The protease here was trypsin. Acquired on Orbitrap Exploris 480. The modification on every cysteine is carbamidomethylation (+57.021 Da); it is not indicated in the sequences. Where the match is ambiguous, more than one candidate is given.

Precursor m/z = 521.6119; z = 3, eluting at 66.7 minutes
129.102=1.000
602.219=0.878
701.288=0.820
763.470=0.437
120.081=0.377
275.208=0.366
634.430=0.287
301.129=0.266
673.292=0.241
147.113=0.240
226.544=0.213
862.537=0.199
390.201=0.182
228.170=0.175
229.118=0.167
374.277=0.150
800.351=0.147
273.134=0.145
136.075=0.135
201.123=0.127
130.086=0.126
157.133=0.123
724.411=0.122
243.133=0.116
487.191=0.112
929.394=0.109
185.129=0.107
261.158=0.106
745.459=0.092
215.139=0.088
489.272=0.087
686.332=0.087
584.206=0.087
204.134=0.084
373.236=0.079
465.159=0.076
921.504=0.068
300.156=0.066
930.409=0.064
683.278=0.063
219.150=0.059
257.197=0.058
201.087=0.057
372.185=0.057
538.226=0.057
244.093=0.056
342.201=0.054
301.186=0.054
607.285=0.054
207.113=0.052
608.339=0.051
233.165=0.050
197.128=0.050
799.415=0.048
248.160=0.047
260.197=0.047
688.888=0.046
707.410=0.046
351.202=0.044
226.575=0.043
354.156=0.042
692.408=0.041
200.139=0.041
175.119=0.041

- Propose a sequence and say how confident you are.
  HYADDVVELFVKK
How sure: 0.99

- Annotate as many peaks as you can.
  147.113: y1 +K; 275.208: y2 +K; 374.277: y3 +V; 634.430: y5 +LF; 763.470: y6 +E; 862.537: y7 +V; 301.129: b2 +HY; 487.191: b4 +AD; 602.219: b5 +D; 701.288: b6 +V; 800.351: b7 +V; 929.394: b8 +E; 129.102: y1-H2O; 130.086: y1-NH3; 257.197: y2-H2O; 745.459: y6-H2O; 373.236: y6-H2O++; 354.156: b3-H2O; 584.206: b5-H2O; 683.278: b6-H2O; 273.134: a2; 673.292: a6; 201.123: int. VE-CO; 215.139: int. EL-CO; 228.170: int. VK; 229.118: int. VE; 233.165: int. LF-CO; 243.133: int. EL; 261.158: int. LF; 342.201: int. VEL; 390.201: int. ELF; 465.159: int. YADD; 489.272: int. VELF; 120.081: immonium F; 136.075: immonium Y

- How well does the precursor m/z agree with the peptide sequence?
  With a calculated m/z of 521.6120, the error comes to -0.1 ppm.